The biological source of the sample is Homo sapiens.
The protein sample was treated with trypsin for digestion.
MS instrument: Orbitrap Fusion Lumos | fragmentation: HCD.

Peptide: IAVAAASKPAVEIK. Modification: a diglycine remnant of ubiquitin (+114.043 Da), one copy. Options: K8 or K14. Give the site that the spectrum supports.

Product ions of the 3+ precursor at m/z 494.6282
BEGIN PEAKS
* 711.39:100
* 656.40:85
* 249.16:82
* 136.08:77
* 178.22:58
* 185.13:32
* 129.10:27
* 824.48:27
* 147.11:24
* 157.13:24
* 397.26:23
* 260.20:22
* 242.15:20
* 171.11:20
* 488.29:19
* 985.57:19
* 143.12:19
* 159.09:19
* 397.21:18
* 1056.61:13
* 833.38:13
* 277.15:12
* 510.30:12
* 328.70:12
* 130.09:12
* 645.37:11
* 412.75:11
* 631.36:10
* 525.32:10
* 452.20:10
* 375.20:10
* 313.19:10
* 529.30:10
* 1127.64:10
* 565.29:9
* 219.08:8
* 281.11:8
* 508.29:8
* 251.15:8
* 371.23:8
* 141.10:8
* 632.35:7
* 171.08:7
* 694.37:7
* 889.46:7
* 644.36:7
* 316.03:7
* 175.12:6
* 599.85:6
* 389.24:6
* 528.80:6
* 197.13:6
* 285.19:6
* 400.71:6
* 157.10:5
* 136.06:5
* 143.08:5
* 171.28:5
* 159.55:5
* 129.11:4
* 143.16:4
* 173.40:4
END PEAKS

The site is K8, and the peptide is written IAVAAASK(+114.04)PAVEIK. On the basis of y1 at 147.11, y2 at 260.20 and y6 at 656.40, the site that fits is K8, not K14.

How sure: 99%
Matched peaks:
m/z 147.11: y1
m/z 260.20: y2
m/z 389.24: y3
m/z 656.40: y6
m/z 328.70: y6^2
m/z 985.57: y8
m/z 1056.61: y9
m/z 528.80: y9^2
m/z 1127.64: y10
m/z 599.85: y11^2
m/z 185.13: b2
m/z 129.10: y1-18
m/z 130.09: y1-17
m/z 371.23: y3-18
m/z 157.13: a2
m/z 242.15: int. AVA
m/z 313.19: int. AVAA
m/z 397.21: int. PAVE
m/z 510.30: int. PAVEI